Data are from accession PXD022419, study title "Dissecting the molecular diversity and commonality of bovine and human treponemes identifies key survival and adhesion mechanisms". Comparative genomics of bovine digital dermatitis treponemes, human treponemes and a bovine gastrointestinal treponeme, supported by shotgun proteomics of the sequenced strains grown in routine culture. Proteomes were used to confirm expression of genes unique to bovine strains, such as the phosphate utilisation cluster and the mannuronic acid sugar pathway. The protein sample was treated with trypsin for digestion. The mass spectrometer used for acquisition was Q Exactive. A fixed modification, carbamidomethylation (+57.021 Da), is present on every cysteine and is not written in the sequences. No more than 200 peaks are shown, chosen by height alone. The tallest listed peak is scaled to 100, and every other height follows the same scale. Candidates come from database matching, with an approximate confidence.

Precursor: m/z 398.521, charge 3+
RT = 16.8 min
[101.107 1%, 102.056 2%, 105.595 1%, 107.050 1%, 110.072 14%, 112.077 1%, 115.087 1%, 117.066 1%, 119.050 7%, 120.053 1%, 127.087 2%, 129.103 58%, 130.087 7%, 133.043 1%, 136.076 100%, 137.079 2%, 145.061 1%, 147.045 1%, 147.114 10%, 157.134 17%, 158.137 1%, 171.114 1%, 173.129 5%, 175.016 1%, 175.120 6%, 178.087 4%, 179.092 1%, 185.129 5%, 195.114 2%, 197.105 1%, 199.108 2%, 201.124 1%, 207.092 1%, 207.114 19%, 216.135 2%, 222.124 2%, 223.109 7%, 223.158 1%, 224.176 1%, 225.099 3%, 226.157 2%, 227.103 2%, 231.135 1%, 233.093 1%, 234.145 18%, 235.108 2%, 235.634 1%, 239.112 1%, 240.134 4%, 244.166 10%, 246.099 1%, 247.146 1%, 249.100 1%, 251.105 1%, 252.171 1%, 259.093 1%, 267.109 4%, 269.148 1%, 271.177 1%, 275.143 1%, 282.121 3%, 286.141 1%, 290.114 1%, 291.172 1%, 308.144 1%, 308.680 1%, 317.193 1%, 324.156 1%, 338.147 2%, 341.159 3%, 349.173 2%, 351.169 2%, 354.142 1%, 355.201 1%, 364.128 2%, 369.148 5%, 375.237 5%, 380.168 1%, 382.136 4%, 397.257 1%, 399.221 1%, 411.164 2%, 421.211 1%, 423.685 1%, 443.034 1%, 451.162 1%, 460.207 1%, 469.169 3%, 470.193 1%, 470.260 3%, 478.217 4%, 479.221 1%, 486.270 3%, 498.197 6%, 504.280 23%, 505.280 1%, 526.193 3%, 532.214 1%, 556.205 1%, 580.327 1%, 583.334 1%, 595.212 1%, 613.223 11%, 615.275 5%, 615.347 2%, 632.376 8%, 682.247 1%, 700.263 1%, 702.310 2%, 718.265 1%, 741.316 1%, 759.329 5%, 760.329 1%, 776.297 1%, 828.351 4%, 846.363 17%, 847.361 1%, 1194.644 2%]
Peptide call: LAYSGSHEDSK, almost certain, 99%
Modifications: none
Monoisotopic mass: 1192.5360 Da
Intensity explained: 68%
Cleavages seen: 9 of 10
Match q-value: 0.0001
Source protein: Phosphoribosyltransferase domain-containing protein (HMPREF9195_00348, A0AA87TFJ7)
Residues: 123-133
Neutral mass: 1192.541 Da
Fragment matches: imm K = 101.107, imm E = 102.056, imm H = 110.072, int(SG-CO) = 117.066, y1-H2O = 129.103, y1-NH3 = 130.087, imm Y = 136.076, imm Y isotope = 137.079, int(SG) = 145.061, y1 = 147.114, a2 = 157.134, a2 isotope = 158.137, b2 = 185.129, int(SH-CO) = 197.105, int(AY-CO) = 207.114, y2-H2O = 216.135, int(YS-CO) = 223.109, int(SH) = 225.099, int(YS-H2O) = 233.093, y2 = 234.145, int(AY) = 235.108, int(HE-H2O) = 249.100, int(YS) = 251.105, int(HE) = 267.109, int(GSH) = 282.121, y5++ = 308.144, y3 = 349.173, int(SHE) = 354.142, int(HED-H2O) = 364.128, y7++ = 380.168, int(HED) = 382.136, int(GSHE) = 411.164, y8++ = 423.685, y4-H2O = 460.207, int(SHED) = 469.169, y4 = 478.217, y4 isotope = 479.221, y5 = 615.275, y6 = 702.310, y7-H2O = 741.316, y7 = 759.329, y7 isotope = 760.329, y8-H2O = 828.351, y8 = 846.363, y8 isotope = 847.361